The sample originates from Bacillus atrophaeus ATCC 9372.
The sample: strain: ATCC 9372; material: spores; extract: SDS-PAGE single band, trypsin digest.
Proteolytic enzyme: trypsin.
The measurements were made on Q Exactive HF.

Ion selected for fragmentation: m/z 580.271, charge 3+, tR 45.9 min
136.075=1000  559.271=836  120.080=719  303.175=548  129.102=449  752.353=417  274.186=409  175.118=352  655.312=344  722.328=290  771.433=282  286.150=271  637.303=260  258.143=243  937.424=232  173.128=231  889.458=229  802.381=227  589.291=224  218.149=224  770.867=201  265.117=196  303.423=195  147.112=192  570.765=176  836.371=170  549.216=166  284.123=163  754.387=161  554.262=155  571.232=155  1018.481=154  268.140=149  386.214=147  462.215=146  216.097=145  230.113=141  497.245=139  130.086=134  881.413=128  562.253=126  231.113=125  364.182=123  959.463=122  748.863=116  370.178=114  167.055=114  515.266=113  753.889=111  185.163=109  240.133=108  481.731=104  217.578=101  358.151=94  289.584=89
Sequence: QRPDGTFTNYPGEEK, probability 0.99
Share of listed intensity explained: 47%; Protein's organism: Bacillus atrophaeus; Neutral mass: 1737.791 Da
Assignments:
- y1, 147.11
- y4, 462.22
- y5, 559.27
- y6, 722.33
- y7, 836.37
- y8, 937.42
- b4, 497.25
- b5, 554.26
- b6, 655.31
- b7, 802.38
- y1-H2O, 129.10
- y1-NH3, 130.09
- y2-H2O, 258.14
- b2-NH3, 268.14
- b6-H2O, 637.30
- internal-TN, 216.10
- internal-PGE, 284.12
- Imm-F, 120.08
- Imm-Y, 136.08